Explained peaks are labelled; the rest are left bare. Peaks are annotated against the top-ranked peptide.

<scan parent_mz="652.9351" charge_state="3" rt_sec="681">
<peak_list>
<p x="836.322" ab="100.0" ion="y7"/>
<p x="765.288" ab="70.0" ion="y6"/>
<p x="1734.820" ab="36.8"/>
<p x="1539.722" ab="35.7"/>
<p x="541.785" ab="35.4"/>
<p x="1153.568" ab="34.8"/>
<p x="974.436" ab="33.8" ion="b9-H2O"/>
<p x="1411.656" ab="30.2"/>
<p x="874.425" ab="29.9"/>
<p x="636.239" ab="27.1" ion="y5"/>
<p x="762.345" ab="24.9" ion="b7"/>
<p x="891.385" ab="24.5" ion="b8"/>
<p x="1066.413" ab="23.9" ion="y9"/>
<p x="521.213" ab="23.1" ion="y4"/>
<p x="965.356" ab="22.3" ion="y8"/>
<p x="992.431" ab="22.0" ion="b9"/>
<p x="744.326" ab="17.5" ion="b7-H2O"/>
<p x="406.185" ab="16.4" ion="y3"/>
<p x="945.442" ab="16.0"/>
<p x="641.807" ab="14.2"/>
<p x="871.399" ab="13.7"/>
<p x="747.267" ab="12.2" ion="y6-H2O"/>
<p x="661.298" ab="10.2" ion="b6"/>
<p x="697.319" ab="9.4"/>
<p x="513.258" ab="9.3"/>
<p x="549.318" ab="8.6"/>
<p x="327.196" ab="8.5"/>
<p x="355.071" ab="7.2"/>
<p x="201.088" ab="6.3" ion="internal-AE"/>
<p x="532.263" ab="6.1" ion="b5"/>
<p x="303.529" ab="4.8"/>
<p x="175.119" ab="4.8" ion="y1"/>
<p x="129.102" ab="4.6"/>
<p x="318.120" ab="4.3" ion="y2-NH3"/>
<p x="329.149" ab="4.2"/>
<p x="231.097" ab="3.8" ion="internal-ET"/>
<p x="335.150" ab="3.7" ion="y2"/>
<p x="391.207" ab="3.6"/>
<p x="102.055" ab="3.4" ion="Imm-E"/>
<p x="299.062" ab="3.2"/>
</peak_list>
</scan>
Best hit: KTC(+57.02)AAETETEAEDDAC(+57.02)R - 99%
PTMs: carbamidomethylation on C3 and carbamidomethylation on C16
Formula: C74H121N23O35S2
Precursor error: -0.1 ppm
Backbone bonds with an ion: 12 of 16
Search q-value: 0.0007
Protein: Uncharacterized protein (CHLRE_02g078507v5, A8IAE5)
Precursor neutral mass: 1955.783 Da

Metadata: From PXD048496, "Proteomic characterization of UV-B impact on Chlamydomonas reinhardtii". Source species: Chlamydomonas reinhardtii. Experimental condition: material: cells, membrane-enriched pellet; treatment: control (UV-B blocked); time: 16 h; medium: High Salt Medium. The protease here was trypsin. MS/MS acquired on Q Exactive HF.